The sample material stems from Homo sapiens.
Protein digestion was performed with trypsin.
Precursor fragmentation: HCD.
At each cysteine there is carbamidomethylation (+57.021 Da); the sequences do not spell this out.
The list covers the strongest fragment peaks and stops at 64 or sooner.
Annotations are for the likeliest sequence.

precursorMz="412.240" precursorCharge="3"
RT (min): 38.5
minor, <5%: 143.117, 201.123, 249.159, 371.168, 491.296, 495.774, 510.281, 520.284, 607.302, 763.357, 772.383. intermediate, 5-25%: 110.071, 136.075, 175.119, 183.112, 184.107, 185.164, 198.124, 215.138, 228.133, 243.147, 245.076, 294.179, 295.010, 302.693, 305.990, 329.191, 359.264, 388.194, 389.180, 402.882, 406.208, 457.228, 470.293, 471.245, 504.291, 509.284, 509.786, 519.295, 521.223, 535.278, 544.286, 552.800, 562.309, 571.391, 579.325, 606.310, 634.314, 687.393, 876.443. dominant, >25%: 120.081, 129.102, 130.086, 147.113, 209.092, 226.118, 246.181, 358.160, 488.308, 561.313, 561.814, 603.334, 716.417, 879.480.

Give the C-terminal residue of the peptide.
K, that is, lysine.

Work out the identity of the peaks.
m/z 147.113: y1
m/z 246.181: y2
m/z 359.264: y3
m/z 488.308: y4
m/z 603.334: y5
m/z 716.417: y6
m/z 879.480: y7
m/z 504.291: y8^2
m/z 561.313: y9^2
m/z 228.133: b2
m/z 519.295: b4
m/z 876.443: b7
m/z 129.102: y1-H2O
m/z 130.086: y1-NH3
m/z 470.293: y4-H2O
m/z 495.774: y8-NH3^2
m/z 552.800: y9-NH3^2
m/z 491.296: a4
m/z 243.147: internal NK
m/z 245.076: internal DE
m/z 358.160: internal LDE
m/z 406.208: internal NKY
m/z 457.228: internal DEIV
m/z 471.245: internal LDEI
m/z 521.223: internal YLDE
m/z 136.075: imm. Y
m/z 561.814: y9^2 M+1

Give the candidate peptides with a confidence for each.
{"INKYLDEIVK": "99%"}

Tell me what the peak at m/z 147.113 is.
Ion: y1. m/z: 147.113. Corresponds to the last residue (K), charge 1+.

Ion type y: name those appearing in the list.
y1, y2, y3, y4, y5, y6, y7, y8 and y9.

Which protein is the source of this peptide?
Nucleoprotein TPR (TPR, P12270), residues 419 to 428.